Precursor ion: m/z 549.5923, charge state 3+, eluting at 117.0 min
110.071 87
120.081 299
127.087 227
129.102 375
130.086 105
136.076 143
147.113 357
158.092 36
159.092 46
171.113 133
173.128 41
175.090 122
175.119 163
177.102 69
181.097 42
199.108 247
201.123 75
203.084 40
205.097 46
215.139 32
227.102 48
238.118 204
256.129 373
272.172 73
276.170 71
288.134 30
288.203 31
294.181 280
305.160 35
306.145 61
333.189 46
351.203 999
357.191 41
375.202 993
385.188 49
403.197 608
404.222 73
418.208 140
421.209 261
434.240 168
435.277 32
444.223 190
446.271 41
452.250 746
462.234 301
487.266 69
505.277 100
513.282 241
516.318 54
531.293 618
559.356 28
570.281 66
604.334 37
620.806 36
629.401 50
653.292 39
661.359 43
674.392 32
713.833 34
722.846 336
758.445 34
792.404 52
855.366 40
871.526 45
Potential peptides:
#1 AMGFTPLDMGSLASAR, carrying a sodium ion in place of a proton (+21.982 Da) at an undetermined site, 40%
#2 anything else, 60%
Fragment matches: [(120.081, "F immonium"), (158.092, "y1-NH3"), (175.090, "a2"), (175.119, "y1"), (203.084, "b2"), (333.189, "y3"), (404.222, "y4"), (570.281, "y11 2+"), (604.334, "y6"), (620.806, "y12 2+"), (661.359, "y7"), (713.833, "y14-H2O 2+"), (722.846, "y14 2+"), (792.404, "y8"), (855.366, "b8")]

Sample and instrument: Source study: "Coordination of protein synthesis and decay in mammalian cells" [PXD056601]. Species of origin: Mus musculus. Cleaved with trypsin. Instrument used: Orbitrap Exploris 480. Fragmentation used: HCD.